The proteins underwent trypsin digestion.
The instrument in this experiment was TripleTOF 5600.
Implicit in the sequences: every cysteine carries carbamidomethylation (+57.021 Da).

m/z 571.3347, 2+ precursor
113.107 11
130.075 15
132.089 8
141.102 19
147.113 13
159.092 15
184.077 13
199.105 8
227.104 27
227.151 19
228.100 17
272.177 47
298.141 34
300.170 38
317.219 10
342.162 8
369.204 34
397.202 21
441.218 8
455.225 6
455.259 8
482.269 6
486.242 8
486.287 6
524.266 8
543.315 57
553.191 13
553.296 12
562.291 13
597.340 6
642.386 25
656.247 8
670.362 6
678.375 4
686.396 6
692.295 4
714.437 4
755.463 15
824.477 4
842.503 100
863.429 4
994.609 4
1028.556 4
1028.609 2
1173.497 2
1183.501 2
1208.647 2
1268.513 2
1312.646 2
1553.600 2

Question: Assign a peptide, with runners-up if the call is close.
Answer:
1. LWSLVPEAVK (99%)

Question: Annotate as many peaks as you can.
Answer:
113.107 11 ?
130.075 15 ?
132.089 8 ?
141.102 19 ?
147.113 13 y1
159.092 15 imm(W)
184.077 13 ?
199.105 8 ?
227.104 27 int PE
227.151 19 ?
228.100 17 ?
272.177 47 a2
298.141 34 int PEA
300.170 38 b2
317.219 10 y3
342.162 8 ?
369.204 34 ?
397.202 21 ?
441.218 8 ?
455.225 6 ?
455.259 8 ?
482.269 6 b4-H2O
486.242 8 ?
486.287 6 ?
524.266 8 ?
543.315 57 y5
553.191 13 ?
553.296 12 ?
562.291 13 ?
597.340 6 ?
642.386 25 y6
656.247 8 ?
670.362 6 ?
678.375 4 ?
686.396 6 ?
692.295 4 ?
714.437 4 ?
755.463 15 y7
824.477 4 y8-H2O
842.503 100 y8
863.429 4 ?
994.609 4 ?
1028.556 4 ?
1028.609 2 ?
1173.497 2 ?
1183.501 2 ?
1208.647 2 ?
1268.513 2 ?
1312.646 2 ?
1553.600 2 ?

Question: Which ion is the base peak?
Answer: That peak, m/z 842.503, is y8: the last 8 residues (SLVPEAVK), charge 1+.